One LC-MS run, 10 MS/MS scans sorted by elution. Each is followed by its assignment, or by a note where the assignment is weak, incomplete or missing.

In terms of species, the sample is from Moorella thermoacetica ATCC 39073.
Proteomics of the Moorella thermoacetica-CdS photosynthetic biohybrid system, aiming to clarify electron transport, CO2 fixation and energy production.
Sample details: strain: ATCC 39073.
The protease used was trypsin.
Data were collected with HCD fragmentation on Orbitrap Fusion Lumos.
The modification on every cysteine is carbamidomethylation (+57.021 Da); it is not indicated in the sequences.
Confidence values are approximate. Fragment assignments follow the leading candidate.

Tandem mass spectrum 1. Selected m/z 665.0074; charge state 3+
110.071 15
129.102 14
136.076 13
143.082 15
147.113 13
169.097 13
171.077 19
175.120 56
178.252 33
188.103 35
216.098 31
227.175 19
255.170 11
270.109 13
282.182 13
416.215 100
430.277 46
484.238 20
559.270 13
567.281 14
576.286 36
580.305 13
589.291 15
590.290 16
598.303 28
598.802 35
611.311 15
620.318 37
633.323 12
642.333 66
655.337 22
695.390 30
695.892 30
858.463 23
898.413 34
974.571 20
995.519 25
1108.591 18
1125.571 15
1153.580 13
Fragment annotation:
m/z 147.113: y1 +K
m/z 416.215: y4 +PGD
m/z 858.463: y8
m/z 995.519: y9 +H
m/z 1108.591: y10 +I
m/z 695.390: y13^2+ +PAI
m/z 216.098: b2 +NT
m/z 129.102: y1-18
m/z 559.270: b11-17^2+
m/z 188.103: a2
m/z 270.109: internal-PGD
m/z 282.182: internal-PAI
m/z 110.071: imm(H)
m/z 695.892: y13^2+ 13C
Proposed sequence: NTGDNTPAIIHTEIVPGDK picked at isotope +1
Match probability: 90%
Not ruled out: -
Bonds covered: 7 of 18; Neutral mass: 1992.000 Da (M+1 peak)

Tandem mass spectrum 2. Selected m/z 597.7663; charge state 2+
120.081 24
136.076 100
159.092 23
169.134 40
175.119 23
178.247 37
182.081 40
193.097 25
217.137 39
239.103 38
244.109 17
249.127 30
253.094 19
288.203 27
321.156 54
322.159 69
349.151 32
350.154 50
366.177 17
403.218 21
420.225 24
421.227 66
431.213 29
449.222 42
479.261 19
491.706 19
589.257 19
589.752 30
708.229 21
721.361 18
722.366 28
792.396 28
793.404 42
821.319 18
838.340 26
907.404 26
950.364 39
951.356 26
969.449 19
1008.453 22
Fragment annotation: no ion series assigned
Proposed sequence: no peptide assigned
Neutral mass: 1193.518 Da

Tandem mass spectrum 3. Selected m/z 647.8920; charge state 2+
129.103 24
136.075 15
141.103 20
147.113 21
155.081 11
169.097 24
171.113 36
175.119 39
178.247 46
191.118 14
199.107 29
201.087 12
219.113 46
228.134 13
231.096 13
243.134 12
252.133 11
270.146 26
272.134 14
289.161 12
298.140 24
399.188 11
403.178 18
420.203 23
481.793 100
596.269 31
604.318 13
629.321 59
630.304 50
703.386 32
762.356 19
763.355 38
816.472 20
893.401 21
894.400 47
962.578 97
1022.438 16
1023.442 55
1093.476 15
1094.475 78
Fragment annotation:
m/z 147.113: y1 +K
m/z 962.578: y9
m/z 481.793: y9^2+
m/z 219.113: b2 +FA
m/z 129.103: y1-18
m/z 191.118: a2
m/z 604.318: internal-PGLHQA
Proposed sequence: FAIPGLHQAVIK picked at isotope +1
Match probability: 30%
Not ruled out: other (prob. 70%)
Neutral mass: 1293.769 Da (M+1 peak)

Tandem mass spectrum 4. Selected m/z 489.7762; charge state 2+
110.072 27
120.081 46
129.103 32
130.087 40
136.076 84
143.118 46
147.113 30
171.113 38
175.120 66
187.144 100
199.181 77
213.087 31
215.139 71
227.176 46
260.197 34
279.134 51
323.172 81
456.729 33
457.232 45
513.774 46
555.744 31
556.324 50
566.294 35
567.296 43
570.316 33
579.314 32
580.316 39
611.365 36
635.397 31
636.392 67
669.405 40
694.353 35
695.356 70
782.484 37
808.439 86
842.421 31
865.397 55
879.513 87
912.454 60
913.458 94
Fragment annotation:
m/z 175.120: y1 +R
m/z 566.294: y4 +DYL
m/z 694.353: y5 +Q
m/z 171.113: b2 +VA
m/z 143.118: a2
m/z 136.076: imm(Y)
m/z 567.296: y4 13C
m/z 695.356: y5 13C
Proposed sequence: VALQDYLR picked at isotope +1
Match probability: 75%
Not ruled out: other (prob. 25%)
Neutral mass: 977.538 Da (M+1 peak)

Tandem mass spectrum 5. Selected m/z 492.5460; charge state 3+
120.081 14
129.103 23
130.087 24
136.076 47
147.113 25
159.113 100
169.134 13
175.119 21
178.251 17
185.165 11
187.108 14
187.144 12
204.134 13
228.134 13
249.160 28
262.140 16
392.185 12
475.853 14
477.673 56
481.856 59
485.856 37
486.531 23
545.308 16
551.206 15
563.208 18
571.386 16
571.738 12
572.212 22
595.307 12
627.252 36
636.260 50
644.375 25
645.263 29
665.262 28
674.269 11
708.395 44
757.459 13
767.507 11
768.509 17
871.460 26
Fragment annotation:
m/z 147.113: y1 +K
m/z 262.140: y2 +D
m/z 645.263: y11^2+
m/z 187.108: b2 +SV
m/z 129.103: y1-18
m/z 130.087: y1-17
m/z 571.738: y10-18^2+
m/z 636.260: y11-18^2+
m/z 159.113: a2
m/z 228.134: internal-GLG
m/z 120.081: imm(F)
Proposed sequence: SVEEGLGEDFIDK with a calcium ion in place of two protons (+37.947 Da) (unlocalised)
Match probability: 40%
Not ruled out: other (prob. 60%)
Neutral mass: 1474.616 Da

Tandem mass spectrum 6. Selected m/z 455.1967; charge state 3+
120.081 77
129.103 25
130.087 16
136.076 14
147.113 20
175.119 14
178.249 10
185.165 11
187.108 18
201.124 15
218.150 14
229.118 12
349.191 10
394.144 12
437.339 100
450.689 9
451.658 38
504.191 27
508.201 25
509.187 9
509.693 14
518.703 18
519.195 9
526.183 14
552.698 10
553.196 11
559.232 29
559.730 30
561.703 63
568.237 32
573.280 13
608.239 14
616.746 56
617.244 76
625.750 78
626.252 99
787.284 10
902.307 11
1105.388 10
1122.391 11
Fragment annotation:
m/z 147.113: y1 +K
m/z 218.150: y2 +A
m/z 349.191: y3 +M
m/z 518.703: y8^2+
m/z 568.237: y9^2+ +V
m/z 625.750: y10^2+ +D
m/z 229.118: b2 +ID
m/z 129.103: y1-18
m/z 130.087: y1-17
m/z 509.693: y8-18^2+
m/z 559.232: y9-18^2+
m/z 616.746: y10-18^2+
m/z 201.124: a2
m/z 136.076: imm(Y)
m/z 559.730: y9-18^2+ 13C
m/z 617.244: y10-18^2+ 13C
m/z 626.252: y10^2+ 13C
Proposed sequence: IDVIEYEDMAK with a calcium ion in place of two protons (+37.947 Da) (unlocalised)
Match probability: 90%
Not ruled out: -
Neutral mass: 1362.568 Da

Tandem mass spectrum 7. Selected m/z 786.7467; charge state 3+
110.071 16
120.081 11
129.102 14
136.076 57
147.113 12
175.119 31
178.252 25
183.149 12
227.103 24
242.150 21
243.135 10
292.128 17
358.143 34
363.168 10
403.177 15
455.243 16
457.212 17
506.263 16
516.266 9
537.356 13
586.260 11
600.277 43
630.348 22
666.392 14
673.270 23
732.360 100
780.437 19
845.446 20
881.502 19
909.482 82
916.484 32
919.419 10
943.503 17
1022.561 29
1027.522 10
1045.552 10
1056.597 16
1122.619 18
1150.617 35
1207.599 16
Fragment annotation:
m/z 147.113: y1 +K
m/z 506.263: y4 +MVE
m/z 732.360: y6 +PE
m/z 845.446: y7 +L
m/z 916.484: y8 +A
m/z 1207.599: y10 +YQ
m/z 537.356: b5
m/z 666.392: b6 +E
m/z 780.437: b7 +N
m/z 909.482: b8 +E
m/z 455.243: b8^2+
m/z 1022.561: b9 +L
m/z 1150.617: b10 +Q
m/z 129.102: y1-18
m/z 1027.522: y9-17
m/z 1122.619: a10
m/z 227.103: internal-PE
m/z 242.150: internal-LQ
m/z 243.135: internal-LE
m/z 292.128: internal-QY
m/z 358.143: internal-PEM
m/z 363.168: internal-YQA
m/z 457.212: internal-PEMV
m/z 136.076: imm(Y)
Proposed sequence: GRPILENELQYQALPEMVEK picked at isotope +1
Match probability: 99%
Not ruled out: -
Bonds covered: 11 of 19; Neutral mass: 2357.218 Da (M+1 peak)

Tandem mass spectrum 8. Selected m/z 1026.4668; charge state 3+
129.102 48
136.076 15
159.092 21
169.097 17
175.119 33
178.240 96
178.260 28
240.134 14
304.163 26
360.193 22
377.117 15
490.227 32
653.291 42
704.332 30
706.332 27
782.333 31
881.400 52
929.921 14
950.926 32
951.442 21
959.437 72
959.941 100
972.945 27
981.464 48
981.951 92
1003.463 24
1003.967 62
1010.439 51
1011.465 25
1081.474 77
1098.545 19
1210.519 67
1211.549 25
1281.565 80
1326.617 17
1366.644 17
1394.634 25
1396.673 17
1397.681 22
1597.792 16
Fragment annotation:
m/z 175.119: y1 +R
m/z 304.163: y2 +E
m/z 490.227: y4 +GE
m/z 653.291: y5 +Y
m/z 782.333: y6 +E
m/z 881.400: y7 +V
m/z 1010.439: y8 +E
m/z 1081.474: y9 +A
m/z 1210.519: y10 +E
m/z 1281.565: y11 +A
m/z 1394.634: y12 +L
m/z 360.193: internal-PVY
m/z 136.076: imm(Y)
m/z 159.092: imm(W)
Proposed sequence: GLKPVYWCTDCETALAEAEVEYGEER picked at isotope +2
Match probability: 90%
Not ruled out: -
Bonds covered: 11 of 25; Neutral mass: 3076.379 Da (M+2 peak)

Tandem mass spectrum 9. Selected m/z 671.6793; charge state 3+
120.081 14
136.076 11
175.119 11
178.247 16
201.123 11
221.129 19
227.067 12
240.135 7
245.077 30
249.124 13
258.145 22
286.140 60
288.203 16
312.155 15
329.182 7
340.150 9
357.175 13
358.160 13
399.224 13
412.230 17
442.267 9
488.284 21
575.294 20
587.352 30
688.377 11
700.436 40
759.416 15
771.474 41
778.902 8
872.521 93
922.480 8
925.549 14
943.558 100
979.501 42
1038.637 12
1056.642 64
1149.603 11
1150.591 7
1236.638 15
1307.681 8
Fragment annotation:
m/z 412.230: y3 +HQK
m/z 575.294: y4 +Y
m/z 688.377: y5 +I
m/z 759.416: y6 +A
m/z 922.480: y7 +Y
m/z 979.501: y8 +G
m/z 1149.603: y10 +GI
m/z 1236.638: y11 +S
m/z 1307.681: y12 +A
m/z 245.077: b2 +ED
m/z 358.160: b3 +I
m/z 258.145: y2-17
m/z 227.067: b2-18
m/z 340.150: b3-18
m/z 329.182: internal-ASGI
m/z 120.081: imm(F)
m/z 136.076: imm(Y)
Proposed sequence: EDIVTFASGIGYAIYHQK picked at isotope +1
Match probability: 99%
Not ruled out: -
Bonds covered: 11 of 17; Neutral mass: 2012.016 Da (M+1 peak)

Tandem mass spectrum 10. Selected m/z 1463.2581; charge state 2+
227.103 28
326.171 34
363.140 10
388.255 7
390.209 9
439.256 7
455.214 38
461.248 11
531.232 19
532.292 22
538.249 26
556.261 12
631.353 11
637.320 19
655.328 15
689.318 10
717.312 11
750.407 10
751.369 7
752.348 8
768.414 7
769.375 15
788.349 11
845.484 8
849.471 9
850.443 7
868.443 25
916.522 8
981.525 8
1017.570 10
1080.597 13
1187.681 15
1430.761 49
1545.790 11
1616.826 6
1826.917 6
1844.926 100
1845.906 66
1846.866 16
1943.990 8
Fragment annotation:
m/z 390.209: y4
m/z 461.248: y5 +A
m/z 631.353: y7 +VA
m/z 845.484: y9 +TL
m/z 916.522: y10 +A
m/z 1017.570: y11 +T
m/z 1187.681: y13 +GL
m/z 1430.761: y16 +GGE
m/z 1545.790: y17 +D
m/z 1616.826: y18 +A
m/z 1844.926: y20 +PM
m/z 1943.990: y21 +V
m/z 439.256: b4
m/z 768.414: b7 +VET
m/z 981.525: b9 +VN
m/z 1080.597: b10 +V
m/z 1826.917: y20-18
m/z 750.407: b7-18
m/z 849.471: b8-18
m/z 227.103: internal-PE
m/z 326.171: internal-PEV
m/z 455.214: internal-PEVE
m/z 556.261: internal-PEVET
m/z 655.328: internal-PEVETV
Proposed sequence: VLPEVETVNVPMADGGEGLTATLVAATGGR picked at isotope +1
Match probability: 99%
Not ruled out: -
Bonds covered: 14 of 29; Neutral mass: 2924.502 Da (M+1 peak)